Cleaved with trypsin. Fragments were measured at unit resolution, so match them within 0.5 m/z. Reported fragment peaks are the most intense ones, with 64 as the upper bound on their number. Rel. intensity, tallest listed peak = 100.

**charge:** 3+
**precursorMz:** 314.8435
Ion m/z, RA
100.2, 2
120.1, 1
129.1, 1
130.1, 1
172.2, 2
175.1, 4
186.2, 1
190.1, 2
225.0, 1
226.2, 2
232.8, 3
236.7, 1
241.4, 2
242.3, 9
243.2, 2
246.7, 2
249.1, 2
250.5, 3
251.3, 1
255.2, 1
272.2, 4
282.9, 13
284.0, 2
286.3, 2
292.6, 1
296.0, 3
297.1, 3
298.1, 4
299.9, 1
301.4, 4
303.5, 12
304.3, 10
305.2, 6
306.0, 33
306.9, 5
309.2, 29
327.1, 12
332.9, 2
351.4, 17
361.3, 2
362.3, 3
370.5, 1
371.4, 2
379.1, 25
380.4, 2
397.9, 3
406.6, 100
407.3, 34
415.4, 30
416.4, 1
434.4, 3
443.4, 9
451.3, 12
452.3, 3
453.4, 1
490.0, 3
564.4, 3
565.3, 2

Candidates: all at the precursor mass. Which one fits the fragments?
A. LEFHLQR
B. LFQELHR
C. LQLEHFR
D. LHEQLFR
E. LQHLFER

Pick E, LQHLFER. Looking at matched b and y ions, we get 5 for A, 2 for B, 4 for C, 5 for D and 12 for E.

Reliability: 99%
Interpreted peaks:
y1: 175.1
b2: 242.3
y4^2: 282.9
precursor-18^3: 309.2
y5^2: 351.4
b3-17: 362.3
b3: 379.1
y6^2: 415.4
y3: 451.3
y3+i: 452.3
y4: 564.4